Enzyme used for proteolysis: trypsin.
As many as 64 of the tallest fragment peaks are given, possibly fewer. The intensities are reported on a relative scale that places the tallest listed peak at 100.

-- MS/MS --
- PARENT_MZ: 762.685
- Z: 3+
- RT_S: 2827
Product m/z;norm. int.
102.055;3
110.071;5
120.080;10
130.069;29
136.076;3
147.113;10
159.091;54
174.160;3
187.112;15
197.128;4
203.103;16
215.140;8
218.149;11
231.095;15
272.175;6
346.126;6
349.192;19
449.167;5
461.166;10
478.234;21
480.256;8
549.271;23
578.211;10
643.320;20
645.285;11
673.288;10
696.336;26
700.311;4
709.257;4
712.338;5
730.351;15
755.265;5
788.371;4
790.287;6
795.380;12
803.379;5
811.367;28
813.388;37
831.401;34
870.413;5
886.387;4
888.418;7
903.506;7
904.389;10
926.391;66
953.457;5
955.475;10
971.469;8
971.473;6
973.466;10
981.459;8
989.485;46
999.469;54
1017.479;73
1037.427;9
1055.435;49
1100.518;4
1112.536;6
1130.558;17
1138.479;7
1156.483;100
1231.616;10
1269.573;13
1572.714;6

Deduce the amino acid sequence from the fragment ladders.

The 3+ precursor ion, m/z 762.685, has neutral mass 2285.033 Da.

y series, reading in from the C-terminus, initial value water plus a proton (19.018):
y1 147.113: +128.095 = K
y2 218.149: +71.036 = A
y3 349.192: +131.043 = M
y4 478.234: +129.042 = E
y5 549.271: +71.037 = A
y6 696.336: +147.065 = F
y7 811.367: +115.031 = D
y8 926.391: +115.024 = D
y9 1055.435: +129.044 = E
y10 1156.483: +101.048 = T
y11 1269.573: +113.090 = L/I
From the final y ion to the whole peptide (MH+): 1016.47 = a gap, left open

b-ion series, N-terminus onward, starting at 1.007 (a proton):
b2 215.140: +214.133 = a gap that fits L/I + T (order open)
b4 480.256: +265.116 = a gap that fits H + Q (order open)
b5 643.320: +163.064 = Y
b6 730.351: +87.031 = S
b7 831.401: +101.050 = T
b8 1017.479: +186.078 = W
b9 1130.558: +113.079 = L/I
b10 1231.616: +101.058 = T

The steps fix [214.133][265.116]YSTWLTEDDFAEMAK, where a mass stands for residues that they leave open. I and L are not distinguished.

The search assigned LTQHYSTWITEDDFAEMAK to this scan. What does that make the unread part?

Gap 214.133 -> LT (214.132)
Gap 265.116 -> QH (265.117)
Its calculated mass is 2285.031 Da, and the precursor gives 2285.033.

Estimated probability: 99%
What each peak is: y1 147.113; y2 218.149; y3 349.192; y4 478.234; y5 549.271; y6 696.336; y7 811.367; y8 926.391; y9 1055.435; y10 1156.483; y11 1269.573; b2 215.140; b4 480.256; b5 643.320; b6 730.351; b7 831.401; b8 1017.479; b9 1130.558; b10 1231.616; y9-H2O 1037.427; y10-H2O 1138.479; b2-H2O 197.128; b6-H2O 712.338; b7-H2O 813.388; b8-H2O 999.469; a8 989.485; int TE-CO 203.103; int TE 231.095; int TED 346.126; int DDFA 449.167; immonium E 102.055; immonium H 110.071; immonium F 120.080; immonium Y 136.076; immonium W 159.091